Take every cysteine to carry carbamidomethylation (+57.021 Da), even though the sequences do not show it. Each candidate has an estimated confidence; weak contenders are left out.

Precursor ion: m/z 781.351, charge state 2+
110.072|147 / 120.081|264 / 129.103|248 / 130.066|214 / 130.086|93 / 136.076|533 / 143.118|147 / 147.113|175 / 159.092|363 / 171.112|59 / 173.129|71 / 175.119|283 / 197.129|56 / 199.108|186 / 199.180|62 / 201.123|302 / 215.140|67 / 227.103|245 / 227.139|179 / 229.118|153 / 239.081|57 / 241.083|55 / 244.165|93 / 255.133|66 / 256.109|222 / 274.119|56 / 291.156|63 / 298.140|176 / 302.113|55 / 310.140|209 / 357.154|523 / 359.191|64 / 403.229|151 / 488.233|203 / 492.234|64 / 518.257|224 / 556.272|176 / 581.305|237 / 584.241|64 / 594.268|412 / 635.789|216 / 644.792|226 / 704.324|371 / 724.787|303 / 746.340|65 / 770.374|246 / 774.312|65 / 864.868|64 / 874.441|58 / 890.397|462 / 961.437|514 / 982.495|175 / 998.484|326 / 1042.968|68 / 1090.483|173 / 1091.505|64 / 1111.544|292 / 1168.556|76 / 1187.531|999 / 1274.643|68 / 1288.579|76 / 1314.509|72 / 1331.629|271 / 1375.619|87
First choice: WSTPEAWADDVER [0.99]
Molecular formula: C69H96N18O24
Monoisotopic mass: 1560.6845 Da
From protein: Metallophosphoesterase 1 (MPPE1, Q53F39)
Location: 126-138
Neutral mass: 1560.687 Da
Order not shown by the fragments: A8-D9, V11-E12
Fragment matches:
110.072|147 "none" / 120.081|264 "none" / 129.103|248 "none" / 130.066|214 "none" / 130.086|93 "none" / 136.076|533 "none" / 143.118|147 "none" / 147.113|175 "none" / 159.092|363 "imm W" / 171.112|59 "int. TP-CO" / 173.129|71 "none" / 175.119|283 "y1+" / 197.129|56 "none" / 199.108|186 "int. TP" / 199.180|62 "none" / 201.123|302 "int. VE-CO" / 215.140|67 "none" / 227.103|245 "int. PE" / 227.139|179 "none" / 229.118|153 "int. VE" / 239.081|57 "none" / 241.083|55 "none" / 244.165|93 "none" / 255.133|66 "none" / 256.109|222 "b2-H2O+" / 274.119|56 "b2+" / 291.156|63 "none" / 298.140|176 "int. PEA" / 302.113|55 "none" / 310.140|209 "none" / 357.154|523 "b3-H2O+" / 359.191|64 "none" / 403.229|151 "y3+" / 488.233|203 "none" / 492.234|64 "none" / 518.257|224 "y4+" / 556.272|176 "none" / 581.305|237 "none" / 584.241|64 "none" / 594.268|412 "y10++" / 635.789|216 "y11-H2O++" / 644.792|226 "y11++" / 704.324|371 "y6+" / 724.787|303 "none" / 746.340|65 "none" / 770.374|246 "none" / 774.312|65 "none" / 864.868|64 "none" / 874.441|58 "none" / 890.397|462 "y7+" / 961.437|514 "y8+" / 982.495|175 "none" / 998.484|326 "none" / 1042.968|68 "none" / 1090.483|173 "y9+" / 1091.505|64 "none" / 1111.544|292 "none" / 1168.556|76 "none" / 1187.531|999 "y10+" / 1274.643|68 "none" / 1288.579|76 "y11+" / 1314.509|72 "none" / 1331.629|271 "none" / 1375.619|87 "y12+"

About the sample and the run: The sample analysed here came from Homo sapiens. The sample: material: peripheral blood mononuclear cell nuclear extract; treatment: none (nuclear proteome); extract: nuclear extract, FASP digest; method: label-free, SAX fractionation; fraction: SAX pH 3. Enzyme used for proteolysis: trypsin. Fragmentation | HCD.